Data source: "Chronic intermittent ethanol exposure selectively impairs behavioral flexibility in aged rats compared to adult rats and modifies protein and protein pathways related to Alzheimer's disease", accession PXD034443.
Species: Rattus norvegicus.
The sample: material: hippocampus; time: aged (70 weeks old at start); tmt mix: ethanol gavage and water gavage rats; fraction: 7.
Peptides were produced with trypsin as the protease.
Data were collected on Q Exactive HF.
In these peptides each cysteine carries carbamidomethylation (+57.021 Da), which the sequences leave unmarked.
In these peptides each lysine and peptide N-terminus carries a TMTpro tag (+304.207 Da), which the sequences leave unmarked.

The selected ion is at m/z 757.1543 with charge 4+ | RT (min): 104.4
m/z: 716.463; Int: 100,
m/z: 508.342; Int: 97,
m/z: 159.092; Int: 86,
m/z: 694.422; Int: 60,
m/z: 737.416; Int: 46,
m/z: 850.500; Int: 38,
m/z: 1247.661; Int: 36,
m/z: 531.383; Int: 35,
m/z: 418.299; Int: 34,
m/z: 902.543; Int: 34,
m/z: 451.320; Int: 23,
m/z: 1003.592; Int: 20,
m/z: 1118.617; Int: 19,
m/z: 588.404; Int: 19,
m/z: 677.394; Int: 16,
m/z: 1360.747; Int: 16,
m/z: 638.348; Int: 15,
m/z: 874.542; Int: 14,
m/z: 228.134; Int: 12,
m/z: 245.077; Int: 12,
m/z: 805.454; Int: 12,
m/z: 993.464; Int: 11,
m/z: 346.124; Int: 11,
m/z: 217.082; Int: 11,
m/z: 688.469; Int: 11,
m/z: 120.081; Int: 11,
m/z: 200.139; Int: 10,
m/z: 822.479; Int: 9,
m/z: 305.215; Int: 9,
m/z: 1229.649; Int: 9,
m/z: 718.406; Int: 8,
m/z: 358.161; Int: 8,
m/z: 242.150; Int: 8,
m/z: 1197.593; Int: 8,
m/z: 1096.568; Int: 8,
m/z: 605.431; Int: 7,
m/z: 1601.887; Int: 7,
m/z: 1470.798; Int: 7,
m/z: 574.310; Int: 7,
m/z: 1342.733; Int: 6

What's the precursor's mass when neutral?
3024.588 Da, obtained as 4 × (m/z − 1.00728).

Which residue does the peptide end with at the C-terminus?
The residue is lysine (K).

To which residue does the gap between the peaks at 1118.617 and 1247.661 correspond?
The step is 129.044; glutamate (E) has residue mass 129.043 and matches it.

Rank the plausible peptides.
LIGQWTDELQLNIEDMQWGK (0.99)

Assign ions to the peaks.
W immonium: 159.092
internal LN-CO: 200.139
internal TD: 217.082
internal LN: 228.134
internal LQ: 242.150
internal DE: 245.077
tag ion: 305.215
internal TDE: 346.124
internal DEL: 358.161
b1: 418.299
y1: 451.320
y2: 508.342
b2: 531.383
b3: 588.404
y3-NH3: 677.394
a4: 688.469
y3: 694.422
b4: 716.463
y4-NH3: 805.454
y4: 822.479
a5: 874.542
b5: 902.543
b6: 1003.592
b7: 1118.617
y7: 1197.593
b8-H2O: 1229.649
b8: 1247.661
b9-H2O: 1342.733
b9: 1360.747
b10-H2O: 1470.798
b11: 1601.887

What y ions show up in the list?
y1, y2, y3, y4 and y7.